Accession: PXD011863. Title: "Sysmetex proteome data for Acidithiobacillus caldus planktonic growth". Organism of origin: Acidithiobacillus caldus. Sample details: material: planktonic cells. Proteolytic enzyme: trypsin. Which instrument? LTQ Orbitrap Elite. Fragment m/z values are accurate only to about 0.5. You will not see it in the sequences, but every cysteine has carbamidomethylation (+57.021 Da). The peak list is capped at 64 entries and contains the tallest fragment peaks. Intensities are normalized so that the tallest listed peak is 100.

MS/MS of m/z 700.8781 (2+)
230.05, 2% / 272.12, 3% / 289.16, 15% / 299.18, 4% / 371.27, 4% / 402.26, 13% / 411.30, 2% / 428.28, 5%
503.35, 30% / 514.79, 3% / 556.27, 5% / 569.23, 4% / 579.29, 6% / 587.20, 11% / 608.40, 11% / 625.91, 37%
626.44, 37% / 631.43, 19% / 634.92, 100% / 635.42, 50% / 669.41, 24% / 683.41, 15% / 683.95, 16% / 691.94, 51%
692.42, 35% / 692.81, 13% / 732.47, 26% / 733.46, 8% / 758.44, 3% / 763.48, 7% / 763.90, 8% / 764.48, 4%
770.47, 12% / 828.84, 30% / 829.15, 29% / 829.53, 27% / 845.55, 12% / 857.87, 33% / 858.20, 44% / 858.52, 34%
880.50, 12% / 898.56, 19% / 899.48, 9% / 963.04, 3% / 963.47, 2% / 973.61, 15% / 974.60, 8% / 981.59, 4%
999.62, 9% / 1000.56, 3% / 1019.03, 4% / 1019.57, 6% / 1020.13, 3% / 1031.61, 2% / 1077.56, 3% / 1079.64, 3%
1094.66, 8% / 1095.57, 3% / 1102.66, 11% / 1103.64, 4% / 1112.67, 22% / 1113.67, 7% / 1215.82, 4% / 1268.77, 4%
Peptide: GQLEQLTQTLRN - 0.99
Modifications: none; Theoretical neutral mass: 1399.7419 Da; Precursor mass error: -0.2 ppm; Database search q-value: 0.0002; Source protein: ATP synthase subunit delta (atpH, A0A1E7YIW6); Position in protein: 168-179; Order taken from the database: G1-Q2
Assigned peaks:
230.05, 2% [unassigned] / 272.12, 3% [y2-NH3] / 289.16, 15% [y2] / 299.18, 4% [b3] / 371.27, 4% [unassigned] / 402.26, 13% [y3] / 411.30, 2% [b4-NH3] / 428.28, 5% [b4]
503.35, 30% [y4] / 514.79, 3% [unassigned] / 556.27, 5% [b5] / 569.23, 4% [unassigned] / 579.29, 6% [unassigned] / 587.20, 11% [unassigned] / 608.40, 11% [y10^2] / 625.91, 37% [unassigned]
626.44, 37% [unassigned] / 631.43, 19% [y5] / 634.92, 100% [b11^2] / 635.42, 50% [unassigned] / 669.41, 24% [b6] / 683.41, 15% [unassigned] / 683.95, 16% [unassigned] / 691.94, 51% [p-H2O^2]
692.42, 35% [unassigned] / 692.81, 13% [unassigned] / 732.47, 26% [y6] / 733.46, 8% [y6 M+1] / 758.44, 3% [unassigned] / 763.48, 7% [unassigned] / 763.90, 8% [unassigned] / 764.48, 4% [unassigned]
770.47, 12% [b7] / 828.84, 30% [unassigned] / 829.15, 29% [unassigned] / 829.53, 27% [unassigned] / 845.55, 12% [y7] / 857.87, 33% [unassigned] / 858.20, 44% [unassigned] / 858.52, 34% [unassigned]
880.50, 12% [b8-H2O] / 898.56, 19% [b8] / 899.48, 9% [b8 M+1] / 963.04, 3% [unassigned] / 963.47, 2% [unassigned] / 973.61, 15% [y8] / 974.60, 8% [y8 M+1] / 981.59, 4% [b9-H2O]
999.62, 9% [b9] / 1000.56, 3% [b9 M+1] / 1019.03, 4% [unassigned] / 1019.57, 6% [unassigned] / 1020.13, 3% [unassigned] / 1031.61, 2% [unassigned] / 1077.56, 3% [unassigned] / 1079.64, 3% [unassigned]
1094.66, 8% [b10-H2O] / 1095.57, 3% [unassigned] / 1102.66, 11% [y9] / 1103.64, 4% [y9 M+1] / 1112.67, 22% [b10] / 1113.67, 7% [b10 M+1] / 1215.82, 4% [y10] / 1268.77, 4% [b11]